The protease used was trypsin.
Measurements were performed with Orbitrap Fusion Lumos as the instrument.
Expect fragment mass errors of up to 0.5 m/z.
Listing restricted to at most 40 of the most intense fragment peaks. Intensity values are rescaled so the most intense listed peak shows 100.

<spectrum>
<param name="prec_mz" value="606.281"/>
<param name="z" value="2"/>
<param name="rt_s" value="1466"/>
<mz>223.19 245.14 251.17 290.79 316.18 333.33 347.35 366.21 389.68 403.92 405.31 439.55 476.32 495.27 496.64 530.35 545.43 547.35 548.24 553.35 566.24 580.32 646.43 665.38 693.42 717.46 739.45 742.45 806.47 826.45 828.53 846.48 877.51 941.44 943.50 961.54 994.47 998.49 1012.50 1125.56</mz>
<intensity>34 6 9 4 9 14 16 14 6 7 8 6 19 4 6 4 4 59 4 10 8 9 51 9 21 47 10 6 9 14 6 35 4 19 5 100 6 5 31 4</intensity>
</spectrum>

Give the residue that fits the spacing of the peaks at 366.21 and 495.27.
Gap 129.06: glutamate (E), residue mass 129.04.

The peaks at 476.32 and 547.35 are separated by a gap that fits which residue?
Taking the difference yields 71.03, in agreement with alanine (A), residue mass 71.04.

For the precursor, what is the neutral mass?
Subtract 1.00728 from the m/z and multiply the result by 2: 1210.547 Da.

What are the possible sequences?
- SYDEAVAATER | near certain

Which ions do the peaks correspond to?
223.19: a2
251.17: b2
366.21: b3
405.31: y3
476.32: y4
495.27: b4
530.35: y5-NH3
547.35: y5
566.24: b5
646.43: y6
665.38: b6
717.46: y7
828.53: y8-H2O
846.48: y8
943.50: y9-H2O
961.54: y9

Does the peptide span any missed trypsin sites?
Count: 0.

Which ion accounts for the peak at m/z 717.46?
It is y7 at m/z 717.46: the last 7 residues (AVAATER), charge 1+.

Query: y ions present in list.
y3, y4, y5, y6, y7, y8 and y9.